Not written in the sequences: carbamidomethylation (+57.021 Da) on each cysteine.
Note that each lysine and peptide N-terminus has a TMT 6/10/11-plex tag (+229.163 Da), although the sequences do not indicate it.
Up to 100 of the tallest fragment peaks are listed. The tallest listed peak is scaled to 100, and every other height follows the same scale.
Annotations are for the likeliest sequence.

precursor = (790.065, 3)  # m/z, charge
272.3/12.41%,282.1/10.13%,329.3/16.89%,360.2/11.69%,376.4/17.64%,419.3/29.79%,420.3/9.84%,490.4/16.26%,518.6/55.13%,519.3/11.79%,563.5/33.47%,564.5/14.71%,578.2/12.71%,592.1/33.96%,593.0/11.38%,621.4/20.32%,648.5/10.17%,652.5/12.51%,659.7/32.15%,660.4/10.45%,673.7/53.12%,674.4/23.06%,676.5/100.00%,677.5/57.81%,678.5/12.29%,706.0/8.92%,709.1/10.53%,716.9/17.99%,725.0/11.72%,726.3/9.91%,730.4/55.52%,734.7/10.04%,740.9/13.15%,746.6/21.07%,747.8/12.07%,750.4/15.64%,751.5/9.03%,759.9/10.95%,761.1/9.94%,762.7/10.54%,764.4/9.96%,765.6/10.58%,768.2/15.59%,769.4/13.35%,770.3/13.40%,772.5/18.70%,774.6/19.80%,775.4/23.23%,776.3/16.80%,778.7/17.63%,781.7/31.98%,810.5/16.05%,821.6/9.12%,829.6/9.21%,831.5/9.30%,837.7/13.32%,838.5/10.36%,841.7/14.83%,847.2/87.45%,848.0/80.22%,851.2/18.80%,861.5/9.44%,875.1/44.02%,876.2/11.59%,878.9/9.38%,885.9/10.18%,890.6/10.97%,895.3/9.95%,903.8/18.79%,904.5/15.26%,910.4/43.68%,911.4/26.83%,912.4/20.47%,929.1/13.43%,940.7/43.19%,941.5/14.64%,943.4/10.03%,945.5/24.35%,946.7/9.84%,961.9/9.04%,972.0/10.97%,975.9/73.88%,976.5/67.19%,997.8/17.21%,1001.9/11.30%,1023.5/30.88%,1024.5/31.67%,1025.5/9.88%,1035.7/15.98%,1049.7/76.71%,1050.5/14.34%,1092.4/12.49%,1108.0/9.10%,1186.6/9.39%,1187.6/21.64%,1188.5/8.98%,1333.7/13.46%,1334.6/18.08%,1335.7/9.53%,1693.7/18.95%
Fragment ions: {"272.3": "y2 +PR", "419.3": "y3 +F", "490.4": "y4 +A", "621.4": "y5 +M", "750.4": "y6 +E", "910.4": "y7 +C", "1023.5": "y8 +L", "1186.6": "y9 +Y", "1333.7": "y10 +F", "725.0": "y11^2+ +D", "847.2": "y13^2+ +PF", "903.8": "y14^2+ +I", "972.0": "y15^2+ +H", "329.3": "b1 +V", "563.5": "b3 +PH", "676.5": "b4 +I", "1035.7": "b7 +PFD", "518.6": "b7^2+", "592.1": "b8^2+ +F", "673.7": "b9^2+ +Y", "730.4": "b10^2+ +L", "975.9": "b14^2+", "420.3": "y3 iso1", "564.5": "b3 iso1", "677.5": "b4 iso1", "751.5": "y6 iso1", "911.4": "y7 iso1"}
Call: VPHIPFDFYLCEMAFPR
Match probability: 0.99
Formula: C110[13C]4H163N24[15N]O26S2
Protein: Interleukin enhancer-binding factor 2 (ILF2, Q12905)
Protein positions: 27-43
Species: Homo sapiens
Measured neutral mass: 2367.173 Da
Termini: one end was not made by the enzyme

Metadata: Sample source (organism): Homo sapiens. Proteolysis was carried out with trypsin. Mass spectrometer: Orbitrap Fusion Lumos. Fragmentation method: CID. Fragments were measured at unit resolution, so match them within 0.5 m/z.